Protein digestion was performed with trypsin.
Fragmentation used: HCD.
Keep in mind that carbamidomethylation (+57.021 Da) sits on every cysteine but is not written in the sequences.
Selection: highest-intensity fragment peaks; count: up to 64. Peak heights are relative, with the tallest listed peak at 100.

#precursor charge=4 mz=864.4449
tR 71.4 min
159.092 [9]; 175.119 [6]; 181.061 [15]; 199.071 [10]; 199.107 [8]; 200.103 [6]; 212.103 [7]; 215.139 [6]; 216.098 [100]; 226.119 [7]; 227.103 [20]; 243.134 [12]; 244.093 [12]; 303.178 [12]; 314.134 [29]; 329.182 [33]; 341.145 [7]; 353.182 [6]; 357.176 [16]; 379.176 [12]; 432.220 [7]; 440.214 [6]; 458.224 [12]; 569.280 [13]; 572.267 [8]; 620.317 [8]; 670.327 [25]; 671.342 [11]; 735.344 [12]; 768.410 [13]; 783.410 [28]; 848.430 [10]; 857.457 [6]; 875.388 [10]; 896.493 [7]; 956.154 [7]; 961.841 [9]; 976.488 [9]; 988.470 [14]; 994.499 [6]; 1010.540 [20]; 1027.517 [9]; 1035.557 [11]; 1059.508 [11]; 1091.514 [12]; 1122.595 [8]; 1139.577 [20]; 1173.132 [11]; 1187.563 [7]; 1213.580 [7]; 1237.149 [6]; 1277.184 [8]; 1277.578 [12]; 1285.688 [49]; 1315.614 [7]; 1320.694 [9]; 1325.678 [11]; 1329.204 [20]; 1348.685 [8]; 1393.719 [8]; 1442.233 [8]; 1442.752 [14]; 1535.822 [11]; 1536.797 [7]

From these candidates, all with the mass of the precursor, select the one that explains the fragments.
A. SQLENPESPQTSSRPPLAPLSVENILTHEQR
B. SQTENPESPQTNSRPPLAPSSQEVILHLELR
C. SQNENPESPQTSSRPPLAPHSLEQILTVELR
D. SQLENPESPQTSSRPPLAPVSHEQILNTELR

Option A, SQLENPESPQTSSRPPLAPLSVENILTHEQR. The number of matched b and y ions is 24 for A, 2 for B, 2 for C and 17 for D.

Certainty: secure, 99%
Fragment matches: 175.119 (y1+), 199.071 (b2-NH3+), 199.107 (int PE-CO), 212.103 (int NP), 215.139 (int LT), 216.098 (b2+), 226.119 (int PQ), 227.103 (int PE), 243.134 (int LE), 244.093 (int EN), 303.178 (y2+), 314.134 (int PES), 329.182 (b3+), 341.145 (int ENP), 357.176 (int LEN), 432.220 (y3+), 440.214 (b4-H2O+), 458.224 (b4+), 569.280 (y4+), 572.267 (b5+), 670.327 (y5+), 768.410 (y13++), 783.410 (y6+), 857.457 (y23+++), 896.493 (y7+), 961.841 (y26+++), 1010.540 (y8+), 1122.595 (y20++), 1139.577 (y9+), 1173.132 (y21++), 1237.149 (y22++), 1277.184 (y23-NH3++), 1285.688 (y23++), 1320.694 (y24-NH3++), 1325.678 (y11+), 1329.204 (y24++), 1393.719 (y25++), 1535.822 (y13+)